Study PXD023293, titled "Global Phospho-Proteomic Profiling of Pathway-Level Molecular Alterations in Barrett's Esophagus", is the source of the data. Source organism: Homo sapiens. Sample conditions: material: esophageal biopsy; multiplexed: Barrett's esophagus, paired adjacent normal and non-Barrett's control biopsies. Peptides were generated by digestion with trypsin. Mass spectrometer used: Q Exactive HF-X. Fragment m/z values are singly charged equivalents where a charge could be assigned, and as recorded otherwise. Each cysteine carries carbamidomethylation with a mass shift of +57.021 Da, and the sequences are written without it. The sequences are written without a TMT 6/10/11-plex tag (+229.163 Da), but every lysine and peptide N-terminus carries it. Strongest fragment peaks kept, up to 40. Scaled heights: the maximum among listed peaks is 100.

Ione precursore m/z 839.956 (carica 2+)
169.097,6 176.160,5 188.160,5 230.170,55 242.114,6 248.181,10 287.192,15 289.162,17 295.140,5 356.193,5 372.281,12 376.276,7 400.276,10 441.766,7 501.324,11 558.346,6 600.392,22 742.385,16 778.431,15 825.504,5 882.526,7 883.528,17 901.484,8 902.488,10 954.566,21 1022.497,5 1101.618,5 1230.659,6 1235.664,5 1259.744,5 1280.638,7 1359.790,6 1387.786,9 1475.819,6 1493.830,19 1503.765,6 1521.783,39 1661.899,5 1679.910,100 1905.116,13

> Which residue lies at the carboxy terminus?
W, tryptophan.

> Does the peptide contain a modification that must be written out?
No, none.

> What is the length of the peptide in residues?
It contains 11 residues.

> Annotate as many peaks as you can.
m/z 230.170: cleaved tag
m/z 287.192: b1
m/z 372.281: a2
m/z 400.276: b2
m/z 501.324: b3
m/z 558.346: b4
m/z 778.431: y4
m/z 901.484: b7
m/z 1022.497: y6
m/z 1359.790: a9
m/z 1387.786: b9

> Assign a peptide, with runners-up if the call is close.
#1 GITGVEDKESW | 0.99

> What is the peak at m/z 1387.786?
The peak at m/z 1387.786 is assigned to b9, which represents the first 9 residues (GITGVEDKE), charge 1+.

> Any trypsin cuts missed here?
Yes, 1; the enzyme did not cut after K8.

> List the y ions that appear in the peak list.
y4 and y6.

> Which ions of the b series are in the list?
b1, b2, b3, b4, b7 and b9.